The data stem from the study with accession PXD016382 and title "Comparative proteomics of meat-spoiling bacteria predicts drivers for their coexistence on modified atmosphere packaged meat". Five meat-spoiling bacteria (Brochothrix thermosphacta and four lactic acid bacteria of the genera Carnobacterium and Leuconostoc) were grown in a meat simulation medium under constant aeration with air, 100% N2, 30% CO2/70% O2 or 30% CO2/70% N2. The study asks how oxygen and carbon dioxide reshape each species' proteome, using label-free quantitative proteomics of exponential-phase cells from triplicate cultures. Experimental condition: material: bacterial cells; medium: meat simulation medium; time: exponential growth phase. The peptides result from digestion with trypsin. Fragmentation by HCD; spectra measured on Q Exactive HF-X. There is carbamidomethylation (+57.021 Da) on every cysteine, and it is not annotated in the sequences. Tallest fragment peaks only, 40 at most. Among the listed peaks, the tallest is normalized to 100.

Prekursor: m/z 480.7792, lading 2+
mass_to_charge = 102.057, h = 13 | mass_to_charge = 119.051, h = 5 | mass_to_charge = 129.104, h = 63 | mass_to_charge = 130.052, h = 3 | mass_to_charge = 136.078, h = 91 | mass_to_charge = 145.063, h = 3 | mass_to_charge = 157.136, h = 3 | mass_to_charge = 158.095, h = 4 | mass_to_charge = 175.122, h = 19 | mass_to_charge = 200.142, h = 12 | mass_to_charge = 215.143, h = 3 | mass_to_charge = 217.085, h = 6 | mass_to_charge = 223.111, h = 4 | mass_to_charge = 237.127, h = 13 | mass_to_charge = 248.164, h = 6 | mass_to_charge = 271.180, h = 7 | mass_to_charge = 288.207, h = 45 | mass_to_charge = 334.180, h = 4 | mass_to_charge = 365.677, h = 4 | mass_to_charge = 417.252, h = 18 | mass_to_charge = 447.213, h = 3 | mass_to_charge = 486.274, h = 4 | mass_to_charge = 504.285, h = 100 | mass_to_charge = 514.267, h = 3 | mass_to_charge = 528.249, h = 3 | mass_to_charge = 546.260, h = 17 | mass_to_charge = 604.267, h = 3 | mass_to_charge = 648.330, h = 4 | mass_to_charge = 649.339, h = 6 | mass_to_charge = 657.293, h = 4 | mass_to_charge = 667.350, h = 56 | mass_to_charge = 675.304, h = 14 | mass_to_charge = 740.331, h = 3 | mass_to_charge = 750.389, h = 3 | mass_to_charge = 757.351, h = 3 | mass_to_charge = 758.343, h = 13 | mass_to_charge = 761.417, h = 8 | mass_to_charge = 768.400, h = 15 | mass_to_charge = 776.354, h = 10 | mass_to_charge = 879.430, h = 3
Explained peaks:
| m/z | ion |
|---|---|
| 200.142 | b2 |
| 761.417 | y7 |
| 248.164 | y2 |
| 648.330 | y6 |
What it could be:
- AKLGDIDTK (confidence 90%)
Mass error: +15.7 ppm | Matched intensity: 5% | Bonds covered: 3 of 8 | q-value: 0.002 | Protein match: Adenine phosphoribosyltransferase (apt, A0A1D2L5C2) | Neutral mass: 959.544 Da